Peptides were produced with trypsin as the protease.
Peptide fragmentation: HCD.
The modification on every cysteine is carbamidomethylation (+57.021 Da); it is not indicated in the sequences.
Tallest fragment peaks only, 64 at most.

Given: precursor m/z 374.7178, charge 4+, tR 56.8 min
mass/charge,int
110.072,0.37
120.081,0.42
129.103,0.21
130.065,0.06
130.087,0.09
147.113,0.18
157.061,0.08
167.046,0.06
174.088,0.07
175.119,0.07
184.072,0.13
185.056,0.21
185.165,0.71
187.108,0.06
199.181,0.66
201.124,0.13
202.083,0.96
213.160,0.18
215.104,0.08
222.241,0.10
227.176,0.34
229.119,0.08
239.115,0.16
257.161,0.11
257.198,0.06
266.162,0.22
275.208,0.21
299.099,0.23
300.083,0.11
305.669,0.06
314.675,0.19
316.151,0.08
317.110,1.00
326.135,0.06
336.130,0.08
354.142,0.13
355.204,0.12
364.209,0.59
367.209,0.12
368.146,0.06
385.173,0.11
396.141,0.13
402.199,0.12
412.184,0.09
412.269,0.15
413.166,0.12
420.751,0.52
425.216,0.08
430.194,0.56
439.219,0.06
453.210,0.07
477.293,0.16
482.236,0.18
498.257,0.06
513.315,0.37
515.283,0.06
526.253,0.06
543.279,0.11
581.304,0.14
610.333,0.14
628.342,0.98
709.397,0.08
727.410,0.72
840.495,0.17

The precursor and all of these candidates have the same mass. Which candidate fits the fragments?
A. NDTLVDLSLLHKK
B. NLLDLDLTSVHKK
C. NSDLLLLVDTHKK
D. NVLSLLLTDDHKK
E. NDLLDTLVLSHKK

C. The number of matched b and y ions is 5 for A, 3 for B, 16 for C, 3 for D and 3 for E.

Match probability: 0.99
Identified fragments: imm(H) at 110.072, y1-H2O at 129.103, y1-NH3 at 130.087, y1 at 147.113, a2 at 174.088, b2-H2O at 184.072, b2-NH3 at 185.056, internal-LV-CO at 185.165, internal-VD-CO at 187.108, internal-LL-CO at 199.181, internal-DL-CO at 201.124, b2 at 202.083, internal-LV at 213.160, internal-VD at 215.104, internal-LL at 227.176, internal-DL at 229.119, internal-TH at 239.115, y4(2+) at 257.161, y2-H2O at 257.198, internal-HK at 266.162, y2 at 275.208, b3-H2O at 299.099, b3-NH3 at 300.083, y5-H2O(2+) at 305.669, y5(2+) at 314.675, internal-SDL at 316.151, b3 at 317.110, internal-DTH-H2O at 336.130, internal-DTH at 354.142, y6-H2O(2+) at 355.204, y6(2+) at 364.209, internal-THK at 367.209, a4 at 402.199, b4-H2O at 412.184, y3 at 412.269, b4-NH3 at 413.166, y7(2+) at 420.751, b4 at 430.194, internal-VDTH at 453.210, y8(2+) at 477.293, internal-DTHK at 482.236, y4 at 513.315, a5 at 515.283, b5-NH3 at 526.253, b5 at 543.279, y5-H2O at 610.333, y5 at 628.342, y6-H2O at 709.397, y6 at 727.410, y7 at 840.495